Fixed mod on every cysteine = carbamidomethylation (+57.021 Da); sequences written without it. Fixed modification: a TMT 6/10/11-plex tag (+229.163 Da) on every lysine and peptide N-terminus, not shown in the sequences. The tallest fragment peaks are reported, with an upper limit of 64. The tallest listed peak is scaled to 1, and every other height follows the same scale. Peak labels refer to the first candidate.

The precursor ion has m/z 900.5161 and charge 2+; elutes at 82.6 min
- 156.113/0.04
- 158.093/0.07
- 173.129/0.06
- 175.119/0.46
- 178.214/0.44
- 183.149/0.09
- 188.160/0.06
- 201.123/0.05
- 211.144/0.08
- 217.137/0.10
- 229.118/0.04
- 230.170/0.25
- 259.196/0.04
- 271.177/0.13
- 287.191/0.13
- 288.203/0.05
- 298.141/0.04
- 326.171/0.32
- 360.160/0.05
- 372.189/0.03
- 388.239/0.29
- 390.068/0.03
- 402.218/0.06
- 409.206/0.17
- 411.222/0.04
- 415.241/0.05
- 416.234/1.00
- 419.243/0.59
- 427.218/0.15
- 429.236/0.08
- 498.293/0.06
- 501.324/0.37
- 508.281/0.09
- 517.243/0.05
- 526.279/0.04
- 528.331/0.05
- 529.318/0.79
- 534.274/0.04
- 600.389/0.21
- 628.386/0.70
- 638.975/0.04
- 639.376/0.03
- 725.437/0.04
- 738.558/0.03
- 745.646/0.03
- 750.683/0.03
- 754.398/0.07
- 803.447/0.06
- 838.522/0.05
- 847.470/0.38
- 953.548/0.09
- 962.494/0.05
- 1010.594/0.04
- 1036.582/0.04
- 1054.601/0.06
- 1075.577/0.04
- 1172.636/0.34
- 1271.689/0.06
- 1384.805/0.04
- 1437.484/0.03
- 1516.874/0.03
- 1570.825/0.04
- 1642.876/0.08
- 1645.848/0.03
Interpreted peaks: 175.119 y1; 288.203 y2; 419.243 y3; 534.274 y4; 847.470 y7; 962.494 y8; 1075.577 y9; 1172.636 y10; 1271.689 y11; 287.191 b1; 416.234 b2; 529.318 b3; 628.386 b4; 725.437 b5; 838.522 b6; 953.548 b7; 1054.601 b8; 158.093 y1-NH3; 271.177 y2-NH3; 402.218 y3-NH3; 517.243 y4-NH3; 1036.582 b8-H2O; 259.196 a1; 388.239 a2; 501.324 a3; 600.389 a4; 173.129 int(TV-CO); 183.149 int(PL-CO); 201.123 int(TV); 211.144 int(PL); 229.118 int(LD); 326.171 int(PLD); 360.160 int(LDM); 427.218 int(PLDT); 429.236 int(LDTV); 230.170 whole tag
Candidate: GELVPLDTVLDMLR
How sure: 0.90
Modified residues: only the fixed ones; Formula: C77[13C]4H139N18[15N]O24S; Calculated mass: 1799.0066 Da; Matched intensity: 80%; Cleavages seen: 12 of 13; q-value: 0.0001; From protein: Adenylate kinase isoenzyme 1 (Ak1, Q9R0Y5); Taxon: Mus musculus; Observed mass: 1799.018 Da; Residues whose order the peaks leave open: V9-L10

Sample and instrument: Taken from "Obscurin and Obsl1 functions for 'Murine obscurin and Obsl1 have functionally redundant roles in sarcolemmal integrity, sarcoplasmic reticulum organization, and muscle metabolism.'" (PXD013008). This one is from Mus musculus. The sample: run type: fraction series; material: tibialis anterior muscle. Digestion: trypsin. Mass spectrometer LTQ Orbitrap Elite, fragmentation HCD.